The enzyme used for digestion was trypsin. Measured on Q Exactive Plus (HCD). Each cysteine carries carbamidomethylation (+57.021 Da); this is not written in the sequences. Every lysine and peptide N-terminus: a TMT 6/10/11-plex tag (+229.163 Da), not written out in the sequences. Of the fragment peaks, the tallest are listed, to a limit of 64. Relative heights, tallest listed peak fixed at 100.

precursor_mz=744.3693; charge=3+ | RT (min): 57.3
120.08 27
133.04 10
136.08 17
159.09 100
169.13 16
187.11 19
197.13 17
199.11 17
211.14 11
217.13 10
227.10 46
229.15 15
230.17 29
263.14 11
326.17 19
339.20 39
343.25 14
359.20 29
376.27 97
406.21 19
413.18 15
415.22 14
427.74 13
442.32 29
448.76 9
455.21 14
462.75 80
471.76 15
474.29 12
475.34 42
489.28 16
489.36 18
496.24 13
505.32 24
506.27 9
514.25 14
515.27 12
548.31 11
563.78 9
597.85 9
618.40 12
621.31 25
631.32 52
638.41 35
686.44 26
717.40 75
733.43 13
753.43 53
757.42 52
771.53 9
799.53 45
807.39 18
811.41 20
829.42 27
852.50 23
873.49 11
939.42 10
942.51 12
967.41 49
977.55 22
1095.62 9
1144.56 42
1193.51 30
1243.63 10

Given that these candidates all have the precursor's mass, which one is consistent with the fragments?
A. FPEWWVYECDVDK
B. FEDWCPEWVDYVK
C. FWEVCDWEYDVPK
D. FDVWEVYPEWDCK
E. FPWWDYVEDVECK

FEDWCPEWVDYVK, option B. Series b and y, matched ions: 2 for A, 9 for B, 1 for C, 2 for D and 2 for E.

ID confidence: 0.99
Peaks accounted for:
| m/z | ion |
|---|---|
| 120.08 | immonium F |
| 133.04 | immonium C(cam) |
| 136.08 | immonium Y |
| 159.09 | immonium W |
| 230.17 | whole tag |
| 376.27 | y1 |
| 413.18 | int PEW |
| 475.34 | y2 |
| 621.31 | b3 |
| 638.41 | y3 |
| 753.43 | y4 |
| 807.39 | b4 |
| 852.50 | y5 |
| 939.42 | a5 |
| 967.41 | b5 |
| 1193.51 | b7 |